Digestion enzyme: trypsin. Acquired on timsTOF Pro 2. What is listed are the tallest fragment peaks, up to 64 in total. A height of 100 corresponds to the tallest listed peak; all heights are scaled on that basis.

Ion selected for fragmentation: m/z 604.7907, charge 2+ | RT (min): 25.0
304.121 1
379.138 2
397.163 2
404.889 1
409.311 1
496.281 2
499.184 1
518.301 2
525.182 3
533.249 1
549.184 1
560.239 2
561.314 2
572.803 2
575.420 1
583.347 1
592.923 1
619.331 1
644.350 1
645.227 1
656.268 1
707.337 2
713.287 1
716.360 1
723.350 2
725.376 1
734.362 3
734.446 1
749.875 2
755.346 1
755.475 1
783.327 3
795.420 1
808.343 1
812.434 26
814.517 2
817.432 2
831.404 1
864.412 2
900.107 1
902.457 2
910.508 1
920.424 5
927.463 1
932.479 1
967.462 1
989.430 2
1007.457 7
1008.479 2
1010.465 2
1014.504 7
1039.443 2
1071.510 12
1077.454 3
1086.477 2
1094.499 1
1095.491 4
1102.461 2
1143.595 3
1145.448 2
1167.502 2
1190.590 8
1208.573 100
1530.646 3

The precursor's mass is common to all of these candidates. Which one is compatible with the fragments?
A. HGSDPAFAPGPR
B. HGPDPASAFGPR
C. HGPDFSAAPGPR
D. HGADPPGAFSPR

Choose A, HGSDPAFAPGPR. b and y ions matched in the spectrum: 6 for A, 2 for B, 3 for C and 2 for D.

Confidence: near certain, 99%
Ions assigned: 379.14: b4-18, 644.35: y6, 755.35: a8, 783.33: b8, 795.42: y8-17, 812.43: y8, 927.46: y9, 1014.50: y10, 1071.51: y11, 1208.57: prec